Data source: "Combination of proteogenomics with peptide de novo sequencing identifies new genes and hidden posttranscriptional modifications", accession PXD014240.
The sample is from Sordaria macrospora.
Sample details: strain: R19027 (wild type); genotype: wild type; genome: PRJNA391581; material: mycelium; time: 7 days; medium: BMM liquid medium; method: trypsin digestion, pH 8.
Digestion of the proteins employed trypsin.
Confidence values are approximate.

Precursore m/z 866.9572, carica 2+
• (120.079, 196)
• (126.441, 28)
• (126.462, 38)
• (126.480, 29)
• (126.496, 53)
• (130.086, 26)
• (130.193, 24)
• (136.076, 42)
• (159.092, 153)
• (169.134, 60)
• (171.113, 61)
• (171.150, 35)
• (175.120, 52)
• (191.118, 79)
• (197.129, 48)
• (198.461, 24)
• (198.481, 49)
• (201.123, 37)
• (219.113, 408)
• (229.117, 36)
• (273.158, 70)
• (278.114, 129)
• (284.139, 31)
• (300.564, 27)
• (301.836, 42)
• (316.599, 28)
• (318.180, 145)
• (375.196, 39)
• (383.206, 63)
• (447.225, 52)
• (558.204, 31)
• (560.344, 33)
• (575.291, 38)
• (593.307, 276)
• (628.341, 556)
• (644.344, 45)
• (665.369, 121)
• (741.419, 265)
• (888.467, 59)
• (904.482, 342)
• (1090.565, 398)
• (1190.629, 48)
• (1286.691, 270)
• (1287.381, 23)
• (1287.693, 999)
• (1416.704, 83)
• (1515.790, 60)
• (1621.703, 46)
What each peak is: 175.120: y1 +R, 375.196: y3 +AE, 628.341: y6 +PGV, 741.419: y7 +L, 904.482: y8 +Y, 1090.565: y9 +W, 1286.691: y11 +PV, 219.113: b2 +FA, 318.180: b3 +V, 447.225: b4 +E, 191.118: a2, 169.134: int(PV-CO), 171.113: int(AV), 197.129: int(PV), 201.123: int(VE-CO), 229.117: int(VE), 383.206: int(PVW), 120.079: imm. F, 136.076: imm. Y, 159.092: imm. W
Matches:
- FAVEPVWYLPGVAER (near certain, 99%)
Mods: none
Intensity explained: 57%
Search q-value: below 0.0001
Observed mass: 1731.900 Da
Order taken from the database: F1-A2, P5-V6, P10-V12, A13-E14